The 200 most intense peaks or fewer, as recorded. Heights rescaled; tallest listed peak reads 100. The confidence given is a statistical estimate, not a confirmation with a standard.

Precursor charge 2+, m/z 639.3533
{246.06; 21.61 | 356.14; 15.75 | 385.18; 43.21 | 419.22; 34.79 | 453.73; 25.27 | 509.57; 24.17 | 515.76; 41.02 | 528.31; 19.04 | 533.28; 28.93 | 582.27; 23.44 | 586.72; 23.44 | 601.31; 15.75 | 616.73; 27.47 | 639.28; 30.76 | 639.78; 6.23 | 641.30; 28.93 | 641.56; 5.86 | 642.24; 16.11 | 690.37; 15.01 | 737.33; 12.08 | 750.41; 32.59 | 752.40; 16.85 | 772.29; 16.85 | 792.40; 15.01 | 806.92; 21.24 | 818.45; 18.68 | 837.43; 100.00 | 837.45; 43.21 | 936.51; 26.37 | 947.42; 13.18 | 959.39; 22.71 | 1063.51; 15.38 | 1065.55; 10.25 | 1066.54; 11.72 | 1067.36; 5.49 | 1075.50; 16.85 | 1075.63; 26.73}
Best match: LVEVSGSSSSVVK 90%
Elemental formula: C54H96N14O21
Share of listed intensity explained: 29%
Backbone bonds with an ion: 4 of 12
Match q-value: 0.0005
Precursor neutral mass: 1276.692 Da
Residues whose order the peaks leave open: L1-V2, G6-K13
Annotation: 419.22 = y9²⁺, 528.31 = b5, 533.28 = y11²⁺, 750.41 = y8, 837.43 = y9, 936.51 = y10, 1065.55 = y11

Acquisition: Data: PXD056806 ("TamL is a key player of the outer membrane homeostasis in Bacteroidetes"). The origin of the sample is Flavobacterium johnsoniae. Sample details: medium: CYE medium. Protein digestion was performed with trypsin. For these measurements the instrument was timsTOF Pro.